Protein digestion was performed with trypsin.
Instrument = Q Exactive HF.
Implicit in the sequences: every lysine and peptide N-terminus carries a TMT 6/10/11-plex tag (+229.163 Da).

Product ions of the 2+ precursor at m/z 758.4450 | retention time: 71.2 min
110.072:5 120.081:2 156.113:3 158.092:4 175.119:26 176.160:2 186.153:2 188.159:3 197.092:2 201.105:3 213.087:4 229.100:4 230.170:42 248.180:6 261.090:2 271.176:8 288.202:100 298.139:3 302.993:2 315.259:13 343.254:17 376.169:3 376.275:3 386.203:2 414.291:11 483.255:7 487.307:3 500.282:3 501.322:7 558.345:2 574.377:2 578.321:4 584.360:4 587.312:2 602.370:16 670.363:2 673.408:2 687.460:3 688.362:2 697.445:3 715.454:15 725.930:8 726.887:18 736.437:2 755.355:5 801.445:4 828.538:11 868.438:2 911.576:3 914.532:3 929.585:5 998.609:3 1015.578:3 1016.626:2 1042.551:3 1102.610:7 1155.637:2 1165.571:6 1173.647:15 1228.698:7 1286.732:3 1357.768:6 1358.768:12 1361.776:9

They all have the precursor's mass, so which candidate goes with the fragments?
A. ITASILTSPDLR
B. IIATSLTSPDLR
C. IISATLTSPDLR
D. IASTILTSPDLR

Answer: D, IASTILTSPDLR. Matched b and y ion counts: 15 for A, 13 for B, 13 for C and 19 for D.

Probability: 99%
Annotated peaks: 158.09 y1-NH3, 175.12 y1, 213.09 internal-PD, 230.17 cleaved tag, 271.18 y2-NH3, 288.20 y2, 315.26 a1, 343.25 b1, 386.20 y3-NH3, 414.29 b2, 483.26 y4-NH3, 500.28 y4, 501.32 b3, 574.38 a4, 578.32 y11-H2O^2, 584.36 b4-H2O, 587.31 y5, 602.37 b4, 687.46 a5, 688.36 y6, 697.45 b5-H2O, 715.45 b5, 801.45 y7, 828.54 b6, 911.58 b7-H2O, 914.53 y8, 929.59 b7, 998.61 b8-H2O, 1015.58 y9, 1016.63 b8, 1102.61 y10, 1155.64 y11-H2O, 1173.65 y11, 1228.70 b10